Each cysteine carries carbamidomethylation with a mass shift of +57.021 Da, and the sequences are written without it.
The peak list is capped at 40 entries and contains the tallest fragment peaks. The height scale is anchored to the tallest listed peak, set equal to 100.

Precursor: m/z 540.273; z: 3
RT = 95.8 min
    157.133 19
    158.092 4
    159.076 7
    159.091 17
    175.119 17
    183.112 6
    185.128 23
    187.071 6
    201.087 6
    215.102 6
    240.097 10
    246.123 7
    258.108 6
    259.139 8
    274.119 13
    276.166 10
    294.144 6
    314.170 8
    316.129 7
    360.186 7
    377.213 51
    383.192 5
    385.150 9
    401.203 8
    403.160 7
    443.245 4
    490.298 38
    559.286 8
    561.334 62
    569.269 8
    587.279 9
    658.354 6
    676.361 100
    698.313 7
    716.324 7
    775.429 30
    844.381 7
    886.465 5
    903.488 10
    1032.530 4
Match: LAESWEQVDALTTR
Confidence in the match: 0.99
Monoisotopic mass: 1617.7999 Da
Share of listed intensity explained: 98%
Cleavages seen: 12 of 13
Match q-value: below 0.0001
Protein: Oligopeptide/dipeptide ABC transporter, periplasmic substrate-binding protein (SPO3774, Q5LLZ1)
Taxon: Ruegeria pomeroyi
Stretches of unproven order: L1-A2
Matched peaks: a2 = 157.133, y1-NH3 = 158.092, internal DA-CO = 159.076, W immonium = 159.091, y1 = 175.119, b2 = 185.128, internal DA = 187.071, internal AE = 201.087, internal VD = 215.102, internal EQ-H2O = 240.097, internal SW-CO = 246.123, internal EQ = 258.108, y2-NH3 = 259.139, internal SW = 274.119, y2 = 276.166, b3 = 314.170, internal WE = 316.129, y3-NH3 = 360.186, y3 = 377.213, b4-H2O = 383.192, internal ESW-H2O = 385.150, b4 = 401.203, internal ESW = 403.160, y8-H2O(2+) = 443.245, y4 = 490.298, a5 = 559.286, y5 = 561.334, b5-H2O = 569.269, b5 = 587.279, y6-H2O = 658.354, y6 = 676.361, b6-H2O = 698.313, b6 = 716.324, y7 = 775.429, b7 = 844.381, y8-NH3 = 886.465, y8 = 903.488, y9 = 1032.530

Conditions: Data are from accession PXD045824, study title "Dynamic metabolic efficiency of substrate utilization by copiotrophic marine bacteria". Species in the dataset: Alteromonas macleodii and Ruegeria pomeroyi DSS-3. The sample: strain: DSS-3; material: cells; medium: acetate. Enzyme used for proteolysis: trypsin. Acquisition was done on Orbitrap Fusion.